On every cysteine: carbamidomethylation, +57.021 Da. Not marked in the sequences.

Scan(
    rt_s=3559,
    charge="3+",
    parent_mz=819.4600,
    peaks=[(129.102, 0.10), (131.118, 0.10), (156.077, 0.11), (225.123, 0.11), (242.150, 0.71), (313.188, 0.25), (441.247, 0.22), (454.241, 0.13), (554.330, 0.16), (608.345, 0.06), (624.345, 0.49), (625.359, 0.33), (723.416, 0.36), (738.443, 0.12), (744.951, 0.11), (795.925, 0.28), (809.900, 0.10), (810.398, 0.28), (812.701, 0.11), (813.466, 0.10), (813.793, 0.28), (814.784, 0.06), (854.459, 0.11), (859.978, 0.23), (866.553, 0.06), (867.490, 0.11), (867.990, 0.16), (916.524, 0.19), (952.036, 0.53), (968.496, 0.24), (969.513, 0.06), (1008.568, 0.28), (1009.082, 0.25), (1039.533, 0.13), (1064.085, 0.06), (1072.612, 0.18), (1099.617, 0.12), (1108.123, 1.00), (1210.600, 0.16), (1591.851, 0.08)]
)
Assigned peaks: 156.08 = y1 +H | 454.24 = y4 +ANL | 624.35 = y6 +GL | 723.42 = y7 +V | 854.46 = y8 +M | 968.50 = y9 +N | 1039.53 = y10 +A | 1210.60 = y12 +GN | 795.93 = y16 2+ | 859.98 = y17 2+ +K | 916.52 = y18 2+ +L | 952.04 = y19 2+ +A | 1008.57 = y20 2+ +L | 1072.61 = y21 2+ +Q | 1108.12 = y22 2+ +A | 242.15 = b2 +IQ | 313.19 = b3 +A | 441.25 = b4 +Q | 554.33 = b5 +L | 625.36 = b6 +A | 738.44 = b7 +L | 866.55 = b8 +K | 744.95 = b15 2+ | 867.49 = b17 2+ +NM | 1064.09 = y21-NH3 2+ | 1099.62 = y22-NH3 2+ | 225.12 = b2-NH3 | 608.35 = b6-NH3 | 813.47 = p-H2O 3+ | 813.79 = p-NH3 3+ | 867.99 = b17 2+ isotope
Proposed sequence: IQAQLALKPGLIGNANMVGLANLH
Match confidence: probable, 90%
Also possible: none close
Modified residues: none | Formula: C109H186N32O30S | Bond coverage: 15 of 23 | Protein: U4/U6 small nuclear ribonucleoprotein Prp3 (PRPF3, O43395) | Protein positions: 213-236

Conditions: Species of origin: Homo sapiens. Ions fragmented via HCD.